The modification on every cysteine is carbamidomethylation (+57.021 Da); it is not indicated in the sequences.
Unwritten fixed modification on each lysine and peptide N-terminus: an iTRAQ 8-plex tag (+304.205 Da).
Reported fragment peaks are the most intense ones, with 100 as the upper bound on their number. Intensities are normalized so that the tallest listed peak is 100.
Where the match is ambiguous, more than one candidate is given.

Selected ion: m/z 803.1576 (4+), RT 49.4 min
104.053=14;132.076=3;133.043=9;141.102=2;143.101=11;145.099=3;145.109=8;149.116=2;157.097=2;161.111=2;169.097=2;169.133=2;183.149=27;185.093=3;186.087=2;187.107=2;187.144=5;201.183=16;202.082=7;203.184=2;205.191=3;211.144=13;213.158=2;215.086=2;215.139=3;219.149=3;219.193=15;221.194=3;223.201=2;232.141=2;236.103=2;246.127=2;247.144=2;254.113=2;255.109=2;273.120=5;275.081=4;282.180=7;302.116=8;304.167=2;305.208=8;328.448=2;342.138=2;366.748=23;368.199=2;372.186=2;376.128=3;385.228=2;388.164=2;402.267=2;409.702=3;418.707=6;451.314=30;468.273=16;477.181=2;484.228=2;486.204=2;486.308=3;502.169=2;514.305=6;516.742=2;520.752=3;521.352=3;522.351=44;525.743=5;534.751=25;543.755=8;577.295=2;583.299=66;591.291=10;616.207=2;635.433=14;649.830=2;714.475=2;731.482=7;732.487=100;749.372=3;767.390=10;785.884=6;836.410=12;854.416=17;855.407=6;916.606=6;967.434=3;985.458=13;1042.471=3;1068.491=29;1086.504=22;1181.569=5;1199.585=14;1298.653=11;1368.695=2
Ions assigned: 732.487 y_4; 583.299 b_2; 522.351 y_2; 451.314 y_1; 1068.491 b_7-H2O; 183.149 int PL-CO; 366.748 y_4(2+); 1086.504 b_7; 854.416 b_5; 468.273 b_1; 1199.585 b_8; 635.433 y_3; 104.053 immonium M; 211.144 int PL; 985.458 b_6; 836.410 b_5-H2O; 1298.653 b_9; 767.390 b_4; 133.043 immonium C(cam); 305.208 tag ion; 202.082 int SN; 282.180 int LAP; 916.606 y_6; 1181.569 b_8-H2O; 187.144 int TI-CO; 273.120 int SNA; 275.081 int NC; 185.093 int PS; 967.434 b_6-H2O; 749.372 b_4-H2O; 215.139 int TI; 376.128 int TNC; 714.475 y_4-H2O; 402.267 y_5(2+); 169.097 int AP; 141.102 int AP-CO; 186.087 int NA; 372.186 int VSNA; 187.107 int VS; 388.164 int NCL; 157.097 int PS-CO; 255.109 int SNA-H2O; 213.158 int IV
Proposed peptides:
  YDPSSMTIVSNASCTTNCLAPLAK (0.99)
Modifications: only the fixed ones; Theoretical neutral mass: 3208.6028 Da; Precursor error: -0.5 ppm; Share of listed intensity explained: 73%; Stretches of unproven order: P3-S4, S10-C18

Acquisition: The peptides result from digestion with trypsin. Mass spectrometer: Q Exactive.